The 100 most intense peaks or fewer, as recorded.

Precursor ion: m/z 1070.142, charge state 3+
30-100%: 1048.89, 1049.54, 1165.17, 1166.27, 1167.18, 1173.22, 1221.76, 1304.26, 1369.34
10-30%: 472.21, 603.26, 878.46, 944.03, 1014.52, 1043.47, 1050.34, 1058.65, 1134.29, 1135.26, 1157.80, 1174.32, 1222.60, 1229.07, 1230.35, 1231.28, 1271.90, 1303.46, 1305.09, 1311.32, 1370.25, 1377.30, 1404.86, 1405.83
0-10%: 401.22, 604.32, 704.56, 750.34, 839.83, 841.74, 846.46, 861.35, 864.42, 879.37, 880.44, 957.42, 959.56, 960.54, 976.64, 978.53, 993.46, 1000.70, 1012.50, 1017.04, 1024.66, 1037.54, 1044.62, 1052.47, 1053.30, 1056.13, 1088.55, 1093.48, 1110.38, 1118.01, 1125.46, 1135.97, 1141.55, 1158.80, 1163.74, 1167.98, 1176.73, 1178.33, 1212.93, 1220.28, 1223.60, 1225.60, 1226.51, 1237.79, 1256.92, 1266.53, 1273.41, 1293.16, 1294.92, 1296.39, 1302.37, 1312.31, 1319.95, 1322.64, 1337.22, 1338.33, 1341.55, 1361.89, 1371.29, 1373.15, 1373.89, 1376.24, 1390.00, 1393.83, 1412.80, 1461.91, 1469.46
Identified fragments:
- 1166.27: y21^2
- 1369.34: y24^2
- 1303.46: y23^2
- 878.46: b7
- 1230.35: y22^2
- 1404.86: y25^2
- 472.21: b4
- 944.03: y17^2
- 603.26: b5
- 1012.50: y27^3
- 1469.46: y26^2
- 1000.70: y18^2
- 879.37: b7+i
- 750.34: b6
- 1225.60: y10
- 1226.51: y10+i
- 861.35: b7-17
- 401.22: b3
- 1088.55: y9
- 957.42: b8-18
- 959.56: y8
- 1125.46: b20^2
- 1322.64: b11
- 604.32: b5+i
Possible peptides:
- C[Propionamide]PEAMFQPSFLGMESSGIHETSYNSIM[Oxidation]K: 0.40
- anything else: 0.60
Neutral mass: 3207.404 Da

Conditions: Sample source (organism): Magallana gigas. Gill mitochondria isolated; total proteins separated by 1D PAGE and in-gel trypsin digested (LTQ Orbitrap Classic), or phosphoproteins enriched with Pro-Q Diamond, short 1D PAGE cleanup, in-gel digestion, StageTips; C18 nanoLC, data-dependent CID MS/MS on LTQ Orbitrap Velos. Recorded for this sample: material: gill mitochondria; extract: phosphoprotein-enriched mitochondrial proteins. Digestion of the proteins employed trypsin. Fragment tolerance: 0.5 m/z.